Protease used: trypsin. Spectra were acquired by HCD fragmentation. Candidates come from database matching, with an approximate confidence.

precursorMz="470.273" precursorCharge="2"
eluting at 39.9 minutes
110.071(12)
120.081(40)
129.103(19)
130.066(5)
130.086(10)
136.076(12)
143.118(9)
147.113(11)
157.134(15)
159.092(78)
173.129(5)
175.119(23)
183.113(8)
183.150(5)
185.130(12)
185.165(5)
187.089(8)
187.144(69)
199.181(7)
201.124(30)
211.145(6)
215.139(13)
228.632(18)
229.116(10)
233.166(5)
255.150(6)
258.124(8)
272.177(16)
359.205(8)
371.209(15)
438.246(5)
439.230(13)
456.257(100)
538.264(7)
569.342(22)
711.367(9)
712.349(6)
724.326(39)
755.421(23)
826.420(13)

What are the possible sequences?
* LAWLPPSR, very high

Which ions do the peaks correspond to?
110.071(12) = ?
120.081(40) = ?
129.103(19) = ?
130.066(5) = ?
130.086(10) = ?
136.076(12) = ?
143.118(9) = ?
147.113(11) = ?
157.134(15) = a2
159.092(78) = W immonium
173.129(5) = ?
175.119(23) = y1
183.113(8) = ?
183.150(5) = int. LP-CO
185.130(12) = b2
185.165(5) = ?
187.089(8) = ?
187.144(69) = ?
199.181(7) = ?
201.124(30) = ?
211.145(6) = int. LP
215.139(13) = ?
228.632(18) = y4^2
229.116(10) = ?
233.166(5) = ?
255.150(6) = ?
258.124(8) = int. AW
272.177(16) = ?
359.205(8) = y3
371.209(15) = b3
438.246(5) = y4-H2O
439.230(13) = y4-NH3
456.257(100) = y4
538.264(7) = ?
569.342(22) = y5
711.367(9) = ?
712.349(6) = ?
724.326(39) = ?
755.421(23) = y6
826.420(13) = ?

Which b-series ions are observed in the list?
b2 and b3.